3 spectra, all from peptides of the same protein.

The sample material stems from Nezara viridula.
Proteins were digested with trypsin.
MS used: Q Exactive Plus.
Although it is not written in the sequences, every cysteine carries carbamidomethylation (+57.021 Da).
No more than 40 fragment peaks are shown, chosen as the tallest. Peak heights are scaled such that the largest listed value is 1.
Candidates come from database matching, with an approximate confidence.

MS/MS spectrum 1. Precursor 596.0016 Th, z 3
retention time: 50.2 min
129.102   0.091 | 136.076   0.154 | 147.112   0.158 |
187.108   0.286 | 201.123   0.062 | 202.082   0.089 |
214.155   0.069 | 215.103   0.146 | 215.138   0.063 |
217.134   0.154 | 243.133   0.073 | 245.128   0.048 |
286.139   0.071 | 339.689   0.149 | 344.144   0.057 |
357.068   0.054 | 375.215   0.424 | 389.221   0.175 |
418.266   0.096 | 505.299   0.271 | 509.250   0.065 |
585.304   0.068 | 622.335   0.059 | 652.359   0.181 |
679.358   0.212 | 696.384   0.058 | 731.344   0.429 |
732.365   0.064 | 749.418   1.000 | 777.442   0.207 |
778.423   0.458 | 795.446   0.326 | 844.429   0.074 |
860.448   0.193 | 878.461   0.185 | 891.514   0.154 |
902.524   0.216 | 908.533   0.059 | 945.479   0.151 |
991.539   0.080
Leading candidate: QLFHLGVIEPFSGTLK
Conf.: very high
Assigned peaks:
129.102 → y1-H2O+
147.112 → y1+
201.123 → y4-NH3++
214.155 → a2+
215.138 → internal-TL
217.134 → internal-PF-CO
243.133 → internal-IE
245.128 → internal-PF
339.689 → b6-H2O++
375.215 → y7++
389.221 → b3+
418.266 → y4+
505.299 → y5+
509.250 → b4-NH3+
622.335 → b5-NH3+
652.359 → y6+
679.358 → b6-NH3+
696.384 → b6+
749.418 → y7+
777.442 → b7-H2O+
778.423 → b7-NH3+
795.446 → b7+
860.448 → y8-H2O+
878.461 → y8+
891.514 → b8-NH3+
908.533 → b8+
991.539 → y9+

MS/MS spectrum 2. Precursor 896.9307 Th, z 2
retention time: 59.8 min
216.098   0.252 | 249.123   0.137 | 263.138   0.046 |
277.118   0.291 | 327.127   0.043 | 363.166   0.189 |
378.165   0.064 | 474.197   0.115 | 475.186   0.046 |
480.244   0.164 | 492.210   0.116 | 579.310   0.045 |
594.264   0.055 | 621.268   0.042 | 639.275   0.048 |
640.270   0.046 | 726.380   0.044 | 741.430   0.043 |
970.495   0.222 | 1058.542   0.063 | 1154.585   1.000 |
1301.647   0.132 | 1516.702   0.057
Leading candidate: FETNFPSPFFVFGEK
Conf.: very high
Assigned peaks:
216.098 → internal-TN
249.123 → a2+
277.118 → b2+
363.166 → internal-TNF
378.165 → b3+
474.197 → b4-H2O+
475.186 → b4-NH3+
480.244 → y4+
492.210 → b4+
579.310 → y5+
621.268 → b5-H2O+
639.275 → b5+
726.380 → y6+
970.495 → y8+
1154.585 → y10+
1301.647 → y11+

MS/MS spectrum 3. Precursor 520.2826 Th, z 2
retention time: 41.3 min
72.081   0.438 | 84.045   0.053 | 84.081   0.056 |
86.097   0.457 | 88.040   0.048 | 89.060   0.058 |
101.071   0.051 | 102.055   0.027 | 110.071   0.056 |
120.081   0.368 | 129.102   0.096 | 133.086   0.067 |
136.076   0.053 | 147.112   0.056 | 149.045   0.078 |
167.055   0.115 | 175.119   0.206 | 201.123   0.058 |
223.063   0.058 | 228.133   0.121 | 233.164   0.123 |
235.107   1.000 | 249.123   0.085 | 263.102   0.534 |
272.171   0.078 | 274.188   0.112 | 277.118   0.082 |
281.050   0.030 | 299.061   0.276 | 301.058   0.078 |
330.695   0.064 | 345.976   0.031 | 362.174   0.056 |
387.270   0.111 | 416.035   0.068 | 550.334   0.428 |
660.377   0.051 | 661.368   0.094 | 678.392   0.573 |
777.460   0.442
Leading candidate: DFVQYLVR
Conf.: very high
Assigned peaks:
72.081 → imm. V
84.045 → imm. Q-NH3
86.097 → imm. L/I
88.040 → a1+
101.071 → imm. Q
120.081 → imm. F
136.076 → imm. Y
175.119 → y1+
228.133 → internal-VQ
235.107 → a2+
263.102 → b2+
274.188 → y2+
362.174 → b3+
387.270 → y3+
550.334 → y4+
661.368 → y5-NH3+
678.392 → y5+
777.460 → y6+

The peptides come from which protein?
RNA helicase (NEZAVI_LOCUS13975, A0A9P0HPN9).

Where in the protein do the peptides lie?
DFVQYLVR (64-71), QLFHLGVIEPFSGTLK (231-246), FETNFPSPFFVFGEK (1021-1035).

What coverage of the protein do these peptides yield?
3% of the protein: 39 of 1220 residues.